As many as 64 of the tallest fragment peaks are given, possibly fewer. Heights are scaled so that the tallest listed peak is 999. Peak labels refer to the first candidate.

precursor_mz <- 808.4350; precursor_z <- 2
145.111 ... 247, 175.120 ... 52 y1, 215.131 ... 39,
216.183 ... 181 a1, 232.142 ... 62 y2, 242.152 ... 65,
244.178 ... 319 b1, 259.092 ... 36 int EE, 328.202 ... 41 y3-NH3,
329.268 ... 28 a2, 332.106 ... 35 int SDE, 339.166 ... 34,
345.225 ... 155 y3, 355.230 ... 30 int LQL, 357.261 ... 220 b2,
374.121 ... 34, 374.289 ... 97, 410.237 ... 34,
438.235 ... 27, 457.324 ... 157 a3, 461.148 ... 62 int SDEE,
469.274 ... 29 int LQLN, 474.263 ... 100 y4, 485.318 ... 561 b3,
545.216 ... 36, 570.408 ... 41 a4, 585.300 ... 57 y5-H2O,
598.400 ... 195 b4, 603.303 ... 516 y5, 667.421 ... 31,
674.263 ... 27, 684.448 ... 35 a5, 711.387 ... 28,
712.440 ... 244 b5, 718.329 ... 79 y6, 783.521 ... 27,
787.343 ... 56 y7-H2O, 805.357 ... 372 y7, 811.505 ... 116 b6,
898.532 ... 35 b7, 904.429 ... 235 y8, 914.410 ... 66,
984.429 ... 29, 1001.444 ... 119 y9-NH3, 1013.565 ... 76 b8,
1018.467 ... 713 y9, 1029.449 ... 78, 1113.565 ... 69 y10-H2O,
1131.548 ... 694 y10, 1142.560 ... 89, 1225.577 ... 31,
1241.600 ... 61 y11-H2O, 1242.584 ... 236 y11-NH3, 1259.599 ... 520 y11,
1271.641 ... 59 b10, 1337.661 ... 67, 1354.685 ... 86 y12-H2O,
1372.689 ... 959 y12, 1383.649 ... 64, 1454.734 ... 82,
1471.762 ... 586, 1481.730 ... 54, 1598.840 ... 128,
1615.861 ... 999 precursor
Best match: [iTRAQ4plex]-VLQLNVSDEEIGR, 0.99
Chemical formula: C66[13C]3H118N19[15N]O24
Monoisotopic mass: 1614.8699 Da
Precursor error: -8.9 ppm
Protein's organism: Acidithiobacillus ferrooxidans
Precursor neutral mass: 1614.855 Da
Residues whose order the peaks leave open: none

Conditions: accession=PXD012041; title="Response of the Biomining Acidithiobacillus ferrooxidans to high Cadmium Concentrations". The specimen is from Acidithiobacillus ferrooxidans ATCC 53993. Protease: trypsin. The instrument was TripleTOF 5600.